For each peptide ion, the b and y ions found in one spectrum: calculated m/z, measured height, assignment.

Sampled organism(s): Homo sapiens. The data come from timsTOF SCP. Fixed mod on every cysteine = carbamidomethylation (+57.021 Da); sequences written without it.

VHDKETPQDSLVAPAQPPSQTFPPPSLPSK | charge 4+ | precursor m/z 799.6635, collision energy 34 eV
```
331.198 -> 433 y3
625.804 -> 867 b11^2
740.396 -> 999 y14^2
759.383 -> 727 b14^2
794.902 -> 632 b15^2
822.472 -> 676 y8
858.931 -> 397 b16^2
969.540 -> 771 y9
1070.588 -> 492 y10
```

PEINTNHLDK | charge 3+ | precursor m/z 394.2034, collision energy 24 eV
```
340.187 -> 519 b3
375.224 -> 243 y3
403.693 -> 610 b7^2
454.230 -> 457 b4
460.235 -> 570 b8^2
477.754 -> 502 y8^2
512.283 -> 999 y4
542.275 -> 593 y9^2
555.277 -> 649 b5
626.326 -> 593 y5
727.373 -> 615 y6
841.416 -> 299 y7
```

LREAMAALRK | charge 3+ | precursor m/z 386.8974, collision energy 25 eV
```
303.214 -> 217 y2
470.272 -> 999 b4
487.335 -> 510 y4
558.372 -> 692 y5
601.313 -> 426 b5
672.350 -> 461 b6
743.387 -> 356 b7
```